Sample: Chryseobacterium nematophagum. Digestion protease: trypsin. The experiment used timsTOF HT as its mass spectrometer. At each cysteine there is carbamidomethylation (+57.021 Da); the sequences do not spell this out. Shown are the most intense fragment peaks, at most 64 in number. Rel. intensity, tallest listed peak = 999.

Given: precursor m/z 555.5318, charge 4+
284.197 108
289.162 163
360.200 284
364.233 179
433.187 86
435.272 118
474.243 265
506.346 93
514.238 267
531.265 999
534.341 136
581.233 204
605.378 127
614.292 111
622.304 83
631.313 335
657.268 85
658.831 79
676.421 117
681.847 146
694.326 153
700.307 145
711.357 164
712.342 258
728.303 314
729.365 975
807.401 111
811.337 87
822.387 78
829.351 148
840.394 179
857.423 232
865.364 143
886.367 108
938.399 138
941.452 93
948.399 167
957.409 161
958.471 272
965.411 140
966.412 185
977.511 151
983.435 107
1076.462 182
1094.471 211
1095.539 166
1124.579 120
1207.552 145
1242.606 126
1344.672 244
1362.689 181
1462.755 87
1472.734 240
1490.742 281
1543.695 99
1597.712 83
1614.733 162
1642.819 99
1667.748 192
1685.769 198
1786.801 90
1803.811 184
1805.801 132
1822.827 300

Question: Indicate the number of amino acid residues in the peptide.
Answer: The peptide has 22 residues.

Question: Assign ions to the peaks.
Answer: y(3) at 289.162, y(4) at 360.200, y(5) at 474.243, y(6) at 531.265, y(8) at 729.365, y(9) at 857.423, y(10) at 958.471, y(11) at 1095.539, y(12) at 1242.606, y(15) at 1543.695, y(16) at 1614.733, y(17) at 1685.769, y(18) at 1822.827, b(3) at 284.197, b(5) at 534.341, b(6) at 605.378, b(7) at 676.421, b(10) at 977.511, b(11) at 1124.579, b(13) at 1362.689, b(13)^2 at 681.847, b(14) at 1490.742, y(6)-NH3 at 514.238, y(8)-H2O at 711.357, y(8)-NH3 at 712.342, y(9)-NH3 at 840.394, y(10)-NH3 at 941.452, y(16)-NH3 at 1597.712, y(17)-H2O at 1667.748, y(18)-NH3 at 1805.801, b(13)-H2O at 1344.672, b(14)-H2O at 1472.734, a(5) at 506.346, a(14) at 1462.755, IIH internal at 364.233, IIHA internal at 435.272

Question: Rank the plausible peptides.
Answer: GLIIHAAADDFHTQPTGNAGGR
Confidence: 0.99
Not ruled out: none found

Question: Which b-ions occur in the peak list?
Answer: b3, b5, b6, b7, b10, b11, b13 and b14.

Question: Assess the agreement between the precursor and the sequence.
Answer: Error in ppm: +4.6 (calculated m/z 555.5293).